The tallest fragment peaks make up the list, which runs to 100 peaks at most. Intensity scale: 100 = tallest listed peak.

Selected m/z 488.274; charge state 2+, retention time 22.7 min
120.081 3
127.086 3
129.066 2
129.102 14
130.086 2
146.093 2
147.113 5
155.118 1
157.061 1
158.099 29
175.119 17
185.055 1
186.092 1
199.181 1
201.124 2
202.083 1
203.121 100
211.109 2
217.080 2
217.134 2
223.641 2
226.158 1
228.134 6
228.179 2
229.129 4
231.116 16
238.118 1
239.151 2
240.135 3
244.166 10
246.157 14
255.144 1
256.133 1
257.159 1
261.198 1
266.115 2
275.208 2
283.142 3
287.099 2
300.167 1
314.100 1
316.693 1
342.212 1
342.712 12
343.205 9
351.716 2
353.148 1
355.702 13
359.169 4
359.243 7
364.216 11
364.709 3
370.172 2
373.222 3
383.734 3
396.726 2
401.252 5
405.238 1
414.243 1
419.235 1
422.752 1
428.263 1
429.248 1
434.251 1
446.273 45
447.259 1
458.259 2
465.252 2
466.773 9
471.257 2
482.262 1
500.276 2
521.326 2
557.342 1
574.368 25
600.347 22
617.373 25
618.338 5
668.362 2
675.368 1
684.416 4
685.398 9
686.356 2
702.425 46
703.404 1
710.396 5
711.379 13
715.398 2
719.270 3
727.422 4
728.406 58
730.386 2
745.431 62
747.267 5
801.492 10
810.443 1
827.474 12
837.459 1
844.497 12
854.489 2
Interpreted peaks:
mz,ion
175.119,y1
201.124,int(SL)
203.121,a2
223.641,y4++
228.134,int(VQ)
229.129,y2-NH3
231.116,b2
246.157,y2
300.167,int(QK[Carbamyl])
342.212,y3-NH3
359.169,b3
359.243,y3
364.216,y6-H2O++
364.709,y6-NH3++
373.222,y6++
414.243,y7-NH3++
422.752,y7++
428.263,y4-H2O
429.248,y4-NH3
446.273,y4
600.347,y5-NH3
617.373,y5
727.422,y6-H2O
728.406,y6-NH3
730.386,b6
745.431,y6
827.474,y7-NH3
844.497,y7
Interpretation: MVQK[Carbamyl]SLAR, highly likely
Molecular formula: C40H74N14O12S
Share of listed intensity explained: 58%
Order taken from the database: none

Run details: Derived from Mus musculus. The sample: material: liver; extract: carbamyl-lysine peptide immunoenrichment. The proteins were cleaved with trypsin. Mass spectrometer: Orbitrap Fusion Lumos. Fragmentation method: HCD.